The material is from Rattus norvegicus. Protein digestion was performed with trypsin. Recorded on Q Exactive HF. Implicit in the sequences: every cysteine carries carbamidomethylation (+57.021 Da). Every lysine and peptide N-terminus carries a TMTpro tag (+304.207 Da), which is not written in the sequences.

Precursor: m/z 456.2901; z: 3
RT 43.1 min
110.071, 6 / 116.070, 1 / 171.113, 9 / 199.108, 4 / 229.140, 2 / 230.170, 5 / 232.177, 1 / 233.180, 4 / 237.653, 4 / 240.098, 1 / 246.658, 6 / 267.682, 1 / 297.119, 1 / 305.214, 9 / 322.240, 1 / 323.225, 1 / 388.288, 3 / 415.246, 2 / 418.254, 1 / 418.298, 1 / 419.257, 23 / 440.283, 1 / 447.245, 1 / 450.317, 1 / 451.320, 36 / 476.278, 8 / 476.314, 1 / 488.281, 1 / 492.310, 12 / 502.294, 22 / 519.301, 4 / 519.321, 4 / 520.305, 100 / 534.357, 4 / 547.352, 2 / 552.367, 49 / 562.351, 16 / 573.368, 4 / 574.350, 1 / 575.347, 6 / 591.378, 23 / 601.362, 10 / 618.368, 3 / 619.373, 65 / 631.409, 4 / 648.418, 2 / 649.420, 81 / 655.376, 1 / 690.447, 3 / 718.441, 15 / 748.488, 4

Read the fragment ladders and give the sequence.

At charge 3+, a precursor m/z of 456.2901 gives a neutral mass of 1365.848 Da.

The y series is read from the C-terminus and starts from water plus a proton (19.018):
y1 451.320: +432.302 = K(+304.21)
y2 552.367: +101.047 = T
y3 649.420: +97.053 = P
y4 748.488: +99.068 = V
Going from the last y ion to the whole peptide (MH+): 618.37 = an unassigned stretch

From the N-terminus, the b series, with one proton (1.007) as its origin:
b1 419.257: +418.250 = N with the terminal +304.21
b2 520.305: +101.048 = T
b3 619.373: +99.068 = V
b4 718.441: +99.068 = V
Interval from the last b ion to the full peptide (MH+ less H2O): 630.40 = an unassigned stretch

The peptide comes out as NTVVPTK, calculated mass 1365.848 Da.

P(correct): 0.99
Marked peaks: 171.11 int. PT-CO | 199.11 int. PT | 267.68 y2-H2O++ | 305.21 cleaved tag | 419.26 b1+ | 451.32 y1+ | 492.31 a2+ | 502.29 b2-H2O+ | 520.31 b2+ | 534.36 y2-H2O+ | 552.37 y2+ | 591.38 a3+ | 601.36 b3-H2O+ | 619.37 b3+ | 631.41 y3-H2O+ | 649.42 y3+ | 690.45 a4+ | 718.44 b4+ | 748.49 y4+